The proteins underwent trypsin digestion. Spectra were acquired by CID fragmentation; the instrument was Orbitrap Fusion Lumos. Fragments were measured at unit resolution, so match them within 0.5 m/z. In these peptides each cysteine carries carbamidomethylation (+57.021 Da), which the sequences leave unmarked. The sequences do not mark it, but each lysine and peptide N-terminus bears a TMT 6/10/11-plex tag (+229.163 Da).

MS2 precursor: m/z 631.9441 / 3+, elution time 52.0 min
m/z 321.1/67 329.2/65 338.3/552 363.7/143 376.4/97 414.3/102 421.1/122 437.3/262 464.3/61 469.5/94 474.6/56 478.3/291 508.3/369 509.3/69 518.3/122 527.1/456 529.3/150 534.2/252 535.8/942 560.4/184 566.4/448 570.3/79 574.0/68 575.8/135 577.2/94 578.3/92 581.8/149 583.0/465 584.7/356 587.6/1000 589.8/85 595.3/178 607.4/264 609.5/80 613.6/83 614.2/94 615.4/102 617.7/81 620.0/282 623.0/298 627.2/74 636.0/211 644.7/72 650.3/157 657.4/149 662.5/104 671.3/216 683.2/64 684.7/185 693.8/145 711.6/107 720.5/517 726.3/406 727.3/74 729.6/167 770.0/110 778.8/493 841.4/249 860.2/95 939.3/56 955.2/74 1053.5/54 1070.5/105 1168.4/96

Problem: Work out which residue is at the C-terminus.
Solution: R, that is, arginine.

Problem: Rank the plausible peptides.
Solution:
* ALDQS(ph)DNDMSAVYR (confident)

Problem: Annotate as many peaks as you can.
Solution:
y_2-NH3	321.1
b_4(2+)	329.2
y_2	338.3
y_6(2+) or b_5-H3PO4(2+)	363.7
b_2	414.3
y_7(2+)	421.1
y_3	437.3
y_8(2+) or b_7-H3PO4(2+)	478.3
y_4	508.3
y_4 M+1	509.3
b_7-H2O(2+)	518.3
b_7(2+)	527.1
b_3	529.3
y_9(2+)	535.8
y_10-H3PO4(2+)	570.3
b_8-H2O(2+)	575.8
b_8(2+)	584.7
y_5	595.3
b_10-H3PO4(2+)	644.7
b_9(2+)	650.3
b_4	657.4
y_11(2+)	683.2
b_10(2+)	693.8
b_11-H2O(2+)	720.5
y_6	726.3
y_6 M+1	727.3
b_11(2+) or b_12-H3PO4(2+)	729.6
b_12-H2O(2+)	770.0
b_12(2+)	778.8
y_7 or b_6-H3PO4	841.4
b_13(2+)	860.2
b_6	939.3
b_7	1053.5
y_9 or b_8-H3PO4	1070.5
b_8	1168.4

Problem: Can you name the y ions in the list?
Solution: y2, y3, y4, y5, y6, y7, y9 and y11.

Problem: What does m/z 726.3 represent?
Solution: The ion at m/z 726.3 is y_6, corresponding to the last 6 residues (MSAVYR), charge 1+.

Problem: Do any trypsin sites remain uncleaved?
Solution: It has none.

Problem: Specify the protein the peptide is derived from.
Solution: Cytokine-like nuclear factor N-PAC (GLYR1, Q49A26), residues 536 to 549.